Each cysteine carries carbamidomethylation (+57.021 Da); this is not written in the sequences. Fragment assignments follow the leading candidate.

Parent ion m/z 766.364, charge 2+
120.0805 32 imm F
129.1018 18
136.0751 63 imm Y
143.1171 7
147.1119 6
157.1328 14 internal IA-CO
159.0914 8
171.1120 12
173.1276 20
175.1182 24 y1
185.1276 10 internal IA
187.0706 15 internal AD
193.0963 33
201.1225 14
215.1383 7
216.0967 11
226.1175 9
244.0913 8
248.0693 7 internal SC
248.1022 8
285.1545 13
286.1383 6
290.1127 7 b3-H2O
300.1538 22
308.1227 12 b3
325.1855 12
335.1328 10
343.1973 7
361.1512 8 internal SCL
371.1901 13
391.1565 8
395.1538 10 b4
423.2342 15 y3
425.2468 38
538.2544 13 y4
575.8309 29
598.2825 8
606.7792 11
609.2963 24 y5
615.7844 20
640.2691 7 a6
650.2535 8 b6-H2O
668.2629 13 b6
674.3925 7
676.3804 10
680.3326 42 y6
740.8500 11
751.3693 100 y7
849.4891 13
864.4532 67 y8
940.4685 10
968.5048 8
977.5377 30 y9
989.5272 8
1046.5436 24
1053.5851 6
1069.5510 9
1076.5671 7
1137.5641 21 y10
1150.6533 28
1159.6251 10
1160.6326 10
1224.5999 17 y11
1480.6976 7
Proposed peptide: SGYSCLIAAADTFR, firm
Mods: only the fixed ones
Elemental formula: C66H102N18O22S
Share of listed intensity explained: 51%
Cleavages seen: 10 of 13
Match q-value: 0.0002
Precursor neutral mass: 1530.713 Da

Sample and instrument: Protein digestion was performed with trypsin. Instrument used: Q Exactive. Fragmentation used: HCD.